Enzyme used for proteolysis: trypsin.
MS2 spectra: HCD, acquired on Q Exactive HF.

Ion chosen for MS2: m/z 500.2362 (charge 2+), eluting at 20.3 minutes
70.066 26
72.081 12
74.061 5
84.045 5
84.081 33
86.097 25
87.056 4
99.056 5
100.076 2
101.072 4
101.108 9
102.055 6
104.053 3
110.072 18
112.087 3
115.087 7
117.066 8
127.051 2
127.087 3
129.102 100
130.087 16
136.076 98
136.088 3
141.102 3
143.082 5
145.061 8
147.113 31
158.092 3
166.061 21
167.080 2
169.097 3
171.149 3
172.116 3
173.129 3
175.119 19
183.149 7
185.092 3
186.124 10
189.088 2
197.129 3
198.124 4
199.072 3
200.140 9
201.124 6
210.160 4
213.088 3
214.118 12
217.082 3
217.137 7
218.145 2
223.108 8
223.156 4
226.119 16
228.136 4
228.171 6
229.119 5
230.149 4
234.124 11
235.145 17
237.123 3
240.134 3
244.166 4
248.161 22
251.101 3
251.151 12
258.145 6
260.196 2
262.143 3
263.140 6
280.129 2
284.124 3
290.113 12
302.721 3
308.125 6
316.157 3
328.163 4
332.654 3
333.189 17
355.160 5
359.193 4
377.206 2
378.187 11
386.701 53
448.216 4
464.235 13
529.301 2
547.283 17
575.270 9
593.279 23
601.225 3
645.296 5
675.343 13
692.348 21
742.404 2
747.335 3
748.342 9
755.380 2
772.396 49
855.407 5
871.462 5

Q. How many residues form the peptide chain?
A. 9 amino acid residues.

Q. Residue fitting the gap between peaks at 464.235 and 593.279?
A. The gap is 129.044, which matches glutamate (E), residue mass 129.043.

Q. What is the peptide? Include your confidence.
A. GSYVESETK
Assignment confidence: confident

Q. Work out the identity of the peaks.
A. imm(V) (72.081) | imm(T) (74.061) | imm(E-H2O) (84.045) | imm(K-NH3) (84.081) | imm(K) (101.108) | imm(E) (102.055) | a2 (117.066) | b2-H2O (127.051) | y1-H2O (129.102) | y1-NH3 (130.087) | imm(Y) (136.076) | b2 (145.061) | y1 (147.113) | y2-H2O (230.149) | y2 (248.161) | a3 (280.129) | b3-H2O (290.113) | b3 (308.125) | y3-H2O (359.193) | y3 (377.206) | y4 (464.235) | y5-H2O (575.270) | y5 (593.279) | y6 (692.348) | y7 (855.407)